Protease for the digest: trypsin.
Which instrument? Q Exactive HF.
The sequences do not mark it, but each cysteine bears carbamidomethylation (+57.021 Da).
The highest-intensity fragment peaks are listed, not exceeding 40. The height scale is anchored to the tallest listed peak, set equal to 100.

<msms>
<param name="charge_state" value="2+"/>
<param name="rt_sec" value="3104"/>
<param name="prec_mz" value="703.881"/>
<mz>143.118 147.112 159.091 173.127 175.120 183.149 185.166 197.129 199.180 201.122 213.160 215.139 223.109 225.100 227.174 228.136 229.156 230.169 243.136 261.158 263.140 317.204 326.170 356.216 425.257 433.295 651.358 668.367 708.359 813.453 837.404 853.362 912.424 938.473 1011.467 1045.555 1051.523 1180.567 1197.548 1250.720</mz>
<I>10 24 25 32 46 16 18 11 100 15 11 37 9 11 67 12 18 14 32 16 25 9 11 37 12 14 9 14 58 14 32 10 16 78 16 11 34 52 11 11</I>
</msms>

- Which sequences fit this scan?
  LLEITEGSEFLR (0.99)

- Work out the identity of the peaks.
  y1 = 175.120 | int(IT-H2O) = 197.129 | a2 = 199.180 | int(IT) = 215.139 | b2 = 227.174 | int(FL) = 261.158 | b3 = 356.216 | y5 = 651.358 | y6 = 708.359 | y7 = 837.404 | y8 = 938.473 | y9 = 1051.523 | y10 = 1180.567

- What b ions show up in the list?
  b2 and b3.

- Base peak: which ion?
  That's a2 at m/z 199.180, in other words the first 2 residues (LL), charge 1+, minus CO.

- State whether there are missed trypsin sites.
  None were missed.

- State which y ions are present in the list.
  y1, y5, y6, y7, y8, y9 and y10.